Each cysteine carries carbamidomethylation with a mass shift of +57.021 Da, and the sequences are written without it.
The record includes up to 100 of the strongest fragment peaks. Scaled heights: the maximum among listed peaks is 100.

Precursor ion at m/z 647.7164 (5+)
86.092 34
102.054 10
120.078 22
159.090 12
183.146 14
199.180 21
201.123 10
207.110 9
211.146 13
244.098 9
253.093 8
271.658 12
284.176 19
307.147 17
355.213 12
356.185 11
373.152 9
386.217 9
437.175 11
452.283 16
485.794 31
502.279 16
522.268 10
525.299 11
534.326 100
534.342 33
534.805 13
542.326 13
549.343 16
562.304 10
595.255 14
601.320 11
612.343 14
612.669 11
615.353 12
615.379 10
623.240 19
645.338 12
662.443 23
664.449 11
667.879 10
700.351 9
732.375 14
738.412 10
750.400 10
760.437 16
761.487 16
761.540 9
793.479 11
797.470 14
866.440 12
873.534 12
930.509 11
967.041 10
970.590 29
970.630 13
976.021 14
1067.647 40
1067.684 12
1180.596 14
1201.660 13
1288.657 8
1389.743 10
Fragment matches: 284.176: y2, 355.213: y3, 502.279: y4, 615.353: y5, 930.509: y8, 601.320: y11++, 1288.657: y12, 437.175: b4, 623.240: b5, 797.470: y7-H2O, 595.255: a5, 159.090: imm. W
Likeliest peptide: SSFDWLTGSSTDPLVDHTSPSSDSLLFAHK
Chance of being right: 0.90
Molecular formula: C143H212N36O50; Backbone bonds with an ion: 9 of 29; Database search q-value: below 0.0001; Protein's organism: Homo sapiens; Residues whose order the peaks leave open: S1-D4, L6-T18, P20-S22, D23-L25, H29-K30

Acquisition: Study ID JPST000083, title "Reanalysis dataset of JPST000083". Sample: Homo sapiens. Sample details: strain: 414C2 induced pluripotent stem cell line; material: cells. Protease used: trypsin. MS/MS acquired on TripleTOF 5600.